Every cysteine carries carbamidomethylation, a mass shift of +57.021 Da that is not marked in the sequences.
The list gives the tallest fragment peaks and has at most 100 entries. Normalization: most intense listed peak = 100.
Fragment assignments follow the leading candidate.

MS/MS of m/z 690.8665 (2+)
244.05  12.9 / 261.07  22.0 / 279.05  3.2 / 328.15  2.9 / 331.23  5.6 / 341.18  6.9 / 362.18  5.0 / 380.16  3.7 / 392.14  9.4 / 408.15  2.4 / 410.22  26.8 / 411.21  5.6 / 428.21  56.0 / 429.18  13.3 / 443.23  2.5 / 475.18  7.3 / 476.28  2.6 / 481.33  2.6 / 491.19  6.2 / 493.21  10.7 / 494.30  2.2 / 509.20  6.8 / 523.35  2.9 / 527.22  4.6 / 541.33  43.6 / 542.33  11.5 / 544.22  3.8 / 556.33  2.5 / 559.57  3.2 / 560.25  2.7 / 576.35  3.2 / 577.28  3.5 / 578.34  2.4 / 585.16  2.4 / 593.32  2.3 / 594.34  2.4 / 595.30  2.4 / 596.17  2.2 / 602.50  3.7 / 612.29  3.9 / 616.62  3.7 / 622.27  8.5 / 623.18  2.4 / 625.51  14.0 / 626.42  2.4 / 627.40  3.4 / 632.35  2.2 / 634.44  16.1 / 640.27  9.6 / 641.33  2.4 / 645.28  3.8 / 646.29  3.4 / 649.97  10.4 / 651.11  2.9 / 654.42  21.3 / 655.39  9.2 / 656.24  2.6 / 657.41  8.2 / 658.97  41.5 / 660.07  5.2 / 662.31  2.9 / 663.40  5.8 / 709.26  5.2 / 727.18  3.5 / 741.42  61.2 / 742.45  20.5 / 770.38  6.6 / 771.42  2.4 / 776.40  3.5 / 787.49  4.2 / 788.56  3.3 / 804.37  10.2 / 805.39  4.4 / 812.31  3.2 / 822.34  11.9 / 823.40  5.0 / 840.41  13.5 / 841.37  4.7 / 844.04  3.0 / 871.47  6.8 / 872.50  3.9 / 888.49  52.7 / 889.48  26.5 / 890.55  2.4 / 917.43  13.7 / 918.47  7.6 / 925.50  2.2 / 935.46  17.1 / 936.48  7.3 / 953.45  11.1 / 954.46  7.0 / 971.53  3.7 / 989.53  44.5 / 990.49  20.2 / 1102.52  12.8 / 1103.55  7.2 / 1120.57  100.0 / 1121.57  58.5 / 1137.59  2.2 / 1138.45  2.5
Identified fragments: [(244.05, "y_2"), (331.23, "y_3"), (428.21, "y_4"), (541.33, "y_5"), (654.42, "y_6"), (741.42, "y_7"), (888.49, "y_8"), (989.53, "y_9"), (1120.57, "y_10"), (634.44, "y_11++"), (261.07, "b_2"), (392.14, "b_3"), (493.21, "b_4"), (640.27, "b_5"), (840.41, "b_7"), (953.45, "b_8"), (1137.59, "b_10"), (410.22, "y_4-H2O"), (871.47, "y_8-NH3"), (971.53, "y_9-H2O"), (1102.52, "y_10-H2O"), (625.51, "y_11-H2O++"), (475.18, "b_4-H2O"), (622.27, "b_5-H2O"), (709.26, "b_6-H2O"), (822.34, "b_7-H2O"), (935.46, "b_8-H2O"), (612.29, "a_5"), (925.50, "a_8"), (429.18, "y_4 M+1"), (476.28, "b_4-H2O M+1"), (494.30, "b_4 M+1"), (542.33, "y_5 M+1"), (623.18, "b_5-H2O M+1"), (641.33, "b_5 M+1"), (655.39, "y_6 M+1"), (742.45, "y_7 M+1"), (823.40, "b_7-H2O M+1"), (841.37, "b_7 M+1"), (872.50, "y_8-NH3 M+1"), (889.48, "y_8 M+1"), (936.48, "b_8-H2O M+1"), (954.46, "b_8 M+1"), (990.49, "y_9 M+1"), (1121.57, "y_10 M+1")]
Putative peptide: IM[Oxidation]MTFSIIPSPK [secure, 99%]
PTMs: oxidation on M2
Chemical formula: C63H105N13O17S2
Monoisotopic mass: 1379.7193 Da
Share of listed intensity explained: 75%
Bond coverage: 10 of 11
Measured neutral mass: 1379.718 Da
Order taken from the database: P11-K12

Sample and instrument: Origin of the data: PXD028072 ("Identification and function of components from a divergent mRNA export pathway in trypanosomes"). The origin of the sample is Trypanosoma cruzi Dm28c. Sample details: strain: Dm28c; genotype: wild type. enzyme=trypsin. Instrument of acquisition: LTQ Orbitrap XL ETD. Fragment masses are of low resolution, good to about 0.5 m/z.